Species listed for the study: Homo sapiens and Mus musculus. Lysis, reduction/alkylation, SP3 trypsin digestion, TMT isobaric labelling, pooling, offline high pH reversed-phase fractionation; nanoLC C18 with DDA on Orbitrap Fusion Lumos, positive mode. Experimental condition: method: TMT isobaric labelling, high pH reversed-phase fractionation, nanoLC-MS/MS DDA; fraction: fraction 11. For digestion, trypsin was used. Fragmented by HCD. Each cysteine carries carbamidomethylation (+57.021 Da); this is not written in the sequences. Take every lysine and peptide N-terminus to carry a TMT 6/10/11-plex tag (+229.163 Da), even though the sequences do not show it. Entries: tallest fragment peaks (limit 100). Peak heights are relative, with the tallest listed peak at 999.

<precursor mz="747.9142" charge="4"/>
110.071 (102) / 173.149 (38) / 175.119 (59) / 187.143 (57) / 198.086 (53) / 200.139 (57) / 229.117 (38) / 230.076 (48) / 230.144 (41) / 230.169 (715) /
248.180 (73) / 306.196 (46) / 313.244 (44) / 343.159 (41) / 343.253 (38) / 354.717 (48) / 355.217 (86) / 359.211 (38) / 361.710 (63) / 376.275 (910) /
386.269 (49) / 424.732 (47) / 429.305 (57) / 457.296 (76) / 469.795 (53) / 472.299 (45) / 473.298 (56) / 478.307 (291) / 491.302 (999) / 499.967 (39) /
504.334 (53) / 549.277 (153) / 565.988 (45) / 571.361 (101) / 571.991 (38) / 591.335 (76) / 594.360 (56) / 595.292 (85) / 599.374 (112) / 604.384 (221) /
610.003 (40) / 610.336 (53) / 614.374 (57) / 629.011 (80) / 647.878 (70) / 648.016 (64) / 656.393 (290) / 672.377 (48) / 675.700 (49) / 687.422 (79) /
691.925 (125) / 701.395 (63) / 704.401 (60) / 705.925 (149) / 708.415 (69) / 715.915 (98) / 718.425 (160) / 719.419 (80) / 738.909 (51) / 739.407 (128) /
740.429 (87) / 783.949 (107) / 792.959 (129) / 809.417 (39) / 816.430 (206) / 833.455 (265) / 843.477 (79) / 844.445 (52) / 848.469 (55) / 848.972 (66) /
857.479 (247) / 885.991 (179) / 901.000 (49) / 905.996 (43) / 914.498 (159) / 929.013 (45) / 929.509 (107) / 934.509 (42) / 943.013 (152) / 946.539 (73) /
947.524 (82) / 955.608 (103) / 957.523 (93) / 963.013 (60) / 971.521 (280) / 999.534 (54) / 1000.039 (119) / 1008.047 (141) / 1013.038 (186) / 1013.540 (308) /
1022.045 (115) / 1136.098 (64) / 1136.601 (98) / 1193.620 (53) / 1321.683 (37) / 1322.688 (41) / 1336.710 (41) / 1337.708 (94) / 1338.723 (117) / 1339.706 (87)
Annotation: 376.275 y1 +K; 491.302 y2 +D; 604.384 y3 +L; 718.425 y4 +N; 833.455 y5 +D; 946.539 y6 +L; 386.269 b1 +R; 955.608 b4 +KPD; 478.307 b4²⁺; 599.374 b6²⁺ +LE; 656.393 b7²⁺ +N; 705.925 b8²⁺ +V; 499.967 b9³⁺ +S; 792.959 b10²⁺ +S; 857.479 b11²⁺ +E; 571.991 b11³⁺; 885.991 b12²⁺ +G; 914.498 b13²⁺ +G; 610.003 b13³⁺; 943.013 b14²⁺ +G; 629.011 b14³⁺; 971.521 b15²⁺ +G; 648.016 b15³⁺; 1022.045 b16²⁺ +T; 1136.098 b18²⁺ +LD; 816.430 y5-NH3; 929.509 y6-NH3; 469.795 b4-NH3²⁺; 647.878 b7-NH3²⁺; 783.949 b10-H2O²⁺; 848.469 b11-H2O²⁺; 848.972 b11-NH3²⁺; 963.013 b15-NH3²⁺; 1013.038 b16-H2O²⁺; 1013.540 b16-NH3²⁺; 229.117 internal DL; 230.076 internal DN; 343.159 internal ENV; 230.169 whole tag; 610.336 b13³⁺ isotope; 1136.601 b18²⁺ isotope
Sequence: RKPDLENVSSEGGGGTLDNLDK
Confidence: 99%
Lower-ranked matches: -
Modified residues: only the fixed ones
Chemical formula: C118[13C]12H217N32[15N]3O44
Calculated monoisotopic mass: 2987.6132 Da
Precursor error: +4.8 ppm
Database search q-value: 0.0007
Protein match: Telomere-associated protein RIF1 (Rif1, Q6PR54)
Residues: 1489-1510
Protein's organism: Mus musculus
Order not shown by the fragments: K2-D4, L5-E6